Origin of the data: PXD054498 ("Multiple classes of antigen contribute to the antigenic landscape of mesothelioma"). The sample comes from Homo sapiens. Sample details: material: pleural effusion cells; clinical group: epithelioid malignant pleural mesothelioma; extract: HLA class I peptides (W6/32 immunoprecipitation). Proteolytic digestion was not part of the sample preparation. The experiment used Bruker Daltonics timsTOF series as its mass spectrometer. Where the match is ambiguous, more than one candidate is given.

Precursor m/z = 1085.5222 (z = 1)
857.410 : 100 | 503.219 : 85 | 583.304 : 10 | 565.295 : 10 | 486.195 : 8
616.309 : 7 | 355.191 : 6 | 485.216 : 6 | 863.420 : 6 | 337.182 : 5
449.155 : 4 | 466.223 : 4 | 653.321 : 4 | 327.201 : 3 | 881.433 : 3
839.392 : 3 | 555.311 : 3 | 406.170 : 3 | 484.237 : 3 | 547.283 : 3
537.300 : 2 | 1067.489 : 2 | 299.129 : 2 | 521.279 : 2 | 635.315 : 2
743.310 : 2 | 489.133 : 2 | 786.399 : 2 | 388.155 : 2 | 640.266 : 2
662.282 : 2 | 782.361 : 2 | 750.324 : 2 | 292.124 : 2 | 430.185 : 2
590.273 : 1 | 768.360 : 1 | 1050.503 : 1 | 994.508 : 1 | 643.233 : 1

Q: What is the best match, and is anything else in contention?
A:
* EVPGSIPNSW	high

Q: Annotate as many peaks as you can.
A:
y8	857.410
y4	503.219
b6	583.304
b6-H2O	565.295
y5	616.309
int PGSI	355.191
y4-H2O	485.216
b9-H2O	863.420
b9	881.433
y8-H2O	839.392
a6	555.311
y3	406.170
int PNS	299.129
y3-H2O	388.155
y2	292.124

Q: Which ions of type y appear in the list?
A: y2, y3, y4, y5 and y8.